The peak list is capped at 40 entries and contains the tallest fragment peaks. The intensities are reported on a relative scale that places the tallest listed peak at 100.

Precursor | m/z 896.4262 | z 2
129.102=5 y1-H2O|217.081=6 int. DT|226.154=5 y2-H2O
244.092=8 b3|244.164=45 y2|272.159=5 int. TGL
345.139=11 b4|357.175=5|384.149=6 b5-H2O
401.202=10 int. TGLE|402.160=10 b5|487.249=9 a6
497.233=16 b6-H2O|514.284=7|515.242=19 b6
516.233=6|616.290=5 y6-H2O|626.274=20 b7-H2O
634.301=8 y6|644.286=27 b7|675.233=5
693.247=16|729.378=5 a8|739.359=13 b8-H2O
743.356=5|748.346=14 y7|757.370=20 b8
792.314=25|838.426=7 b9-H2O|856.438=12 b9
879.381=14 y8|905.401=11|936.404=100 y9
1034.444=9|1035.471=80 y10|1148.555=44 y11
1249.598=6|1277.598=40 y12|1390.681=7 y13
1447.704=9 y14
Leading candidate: GADTGLEIVGMNSTSDPK [near certain, 99%]
Chemical formula: C73H122N20O30S; Backbone bonds with an ion: 11 of 17; Order not shown by the fragments: G1-D3, S13-D16, P17-K18

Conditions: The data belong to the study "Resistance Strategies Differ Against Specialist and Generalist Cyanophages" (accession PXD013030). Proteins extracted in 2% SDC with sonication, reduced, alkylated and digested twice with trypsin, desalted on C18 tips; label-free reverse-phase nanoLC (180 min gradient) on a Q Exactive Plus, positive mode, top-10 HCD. Conditions of this sample: organism: Synechococcus; treatment: cyanophage infection. For digestion, trypsin was used. Fragmentation: HCD.